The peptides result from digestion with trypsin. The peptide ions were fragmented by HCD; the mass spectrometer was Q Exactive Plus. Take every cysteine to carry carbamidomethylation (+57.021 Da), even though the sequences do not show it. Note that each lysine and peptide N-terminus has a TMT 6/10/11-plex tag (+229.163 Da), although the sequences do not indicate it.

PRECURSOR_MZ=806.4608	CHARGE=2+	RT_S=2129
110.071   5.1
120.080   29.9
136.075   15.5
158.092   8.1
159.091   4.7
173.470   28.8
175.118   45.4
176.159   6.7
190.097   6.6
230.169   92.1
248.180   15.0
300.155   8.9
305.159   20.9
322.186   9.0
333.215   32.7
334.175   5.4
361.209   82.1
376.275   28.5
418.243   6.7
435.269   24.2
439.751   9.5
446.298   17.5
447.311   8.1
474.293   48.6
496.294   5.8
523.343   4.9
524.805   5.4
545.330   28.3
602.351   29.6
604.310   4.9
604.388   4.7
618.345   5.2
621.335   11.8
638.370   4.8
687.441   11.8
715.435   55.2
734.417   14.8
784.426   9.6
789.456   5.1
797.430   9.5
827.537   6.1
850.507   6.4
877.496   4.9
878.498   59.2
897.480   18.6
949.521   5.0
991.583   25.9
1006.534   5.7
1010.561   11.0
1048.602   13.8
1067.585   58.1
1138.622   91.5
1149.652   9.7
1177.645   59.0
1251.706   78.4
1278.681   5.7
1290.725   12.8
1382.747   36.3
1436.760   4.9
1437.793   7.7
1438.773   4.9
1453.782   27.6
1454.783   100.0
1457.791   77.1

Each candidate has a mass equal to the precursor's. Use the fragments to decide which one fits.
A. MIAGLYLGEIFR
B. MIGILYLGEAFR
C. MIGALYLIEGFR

A (MIAGLYLGEIFR). Matched b and y ions stand at 21 for A, 8 for B and 16 for C.

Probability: 99%
Peak labels: 120.080: Imm-F | 136.075: Imm-Y | 158.092: y1-NH3 | 175.118: y1 | 230.169: whole tag | 300.155: internal-LGE | 305.159: y2-NH3 | 322.186: y2 | 333.215: a1 | 334.175: internal-GLY | 361.209: b1 | 418.243: y3-NH3 | 435.269: y3 | 446.298: a2 | 474.293: b2 | 545.330: b3 | 602.351: b4 | 604.310: y5-NH3 | 621.335: y5 | 687.441: a5 | 715.435: b5 | 734.417: y6 | 850.507: a6 | 878.498: b6 | 897.480: y7 | 991.583: b7 | 1010.561: y8 | 1048.602: b8 | 1067.585: y9 | 1138.622: y10 | 1149.652: a9 | 1177.645: b9 | 1251.706: y11 | 1290.725: b10 | 1437.793: b11